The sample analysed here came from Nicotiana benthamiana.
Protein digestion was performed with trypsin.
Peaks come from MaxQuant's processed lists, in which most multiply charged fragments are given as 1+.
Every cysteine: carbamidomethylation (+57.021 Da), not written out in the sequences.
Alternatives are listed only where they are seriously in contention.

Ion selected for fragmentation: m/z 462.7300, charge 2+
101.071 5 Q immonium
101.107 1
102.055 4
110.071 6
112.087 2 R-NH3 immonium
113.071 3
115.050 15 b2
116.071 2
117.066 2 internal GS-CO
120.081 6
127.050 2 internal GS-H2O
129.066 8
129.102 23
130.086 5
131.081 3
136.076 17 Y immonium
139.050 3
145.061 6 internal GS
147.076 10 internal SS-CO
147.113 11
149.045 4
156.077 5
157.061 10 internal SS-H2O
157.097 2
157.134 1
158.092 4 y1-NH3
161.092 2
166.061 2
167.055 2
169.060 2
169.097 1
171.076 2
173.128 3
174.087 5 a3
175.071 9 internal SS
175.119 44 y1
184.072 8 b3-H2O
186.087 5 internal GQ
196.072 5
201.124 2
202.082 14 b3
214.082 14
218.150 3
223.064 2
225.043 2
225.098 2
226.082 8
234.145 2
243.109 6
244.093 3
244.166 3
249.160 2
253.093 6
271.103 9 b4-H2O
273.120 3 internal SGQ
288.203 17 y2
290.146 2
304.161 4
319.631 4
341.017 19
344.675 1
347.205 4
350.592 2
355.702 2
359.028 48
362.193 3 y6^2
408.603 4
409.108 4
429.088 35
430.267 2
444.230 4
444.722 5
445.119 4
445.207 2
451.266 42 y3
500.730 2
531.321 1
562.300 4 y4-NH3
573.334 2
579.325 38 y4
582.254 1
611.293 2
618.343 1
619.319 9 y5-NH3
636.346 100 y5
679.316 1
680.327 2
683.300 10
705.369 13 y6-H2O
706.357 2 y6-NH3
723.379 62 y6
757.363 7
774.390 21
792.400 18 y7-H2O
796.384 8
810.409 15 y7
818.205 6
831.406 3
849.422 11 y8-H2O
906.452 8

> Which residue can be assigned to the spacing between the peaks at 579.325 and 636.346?
Subtraction gives 57.021, which matches the residue mass of glycine (G) (57.021).

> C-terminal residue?
The residue is arginine (R).

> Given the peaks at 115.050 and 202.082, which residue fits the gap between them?
The gap comes to 87.032. The residue that fits is serine (S), residue mass 87.032.

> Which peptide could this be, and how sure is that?
  GGSSGQYIR (prob. 99%)

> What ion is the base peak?
m/z 636.346: y5, the last 5 residues (GQYIR), charge 1+.

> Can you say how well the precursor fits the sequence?
The deviation from the calculated m/z of 462.7303 is -0.7 ppm.

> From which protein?
DNA-directed RNA polymerase subunit beta (LOC104216839, A0A1U7VTM5, Nicotiana sylvestris), residues 253 to 261 (shared; other genes: 3).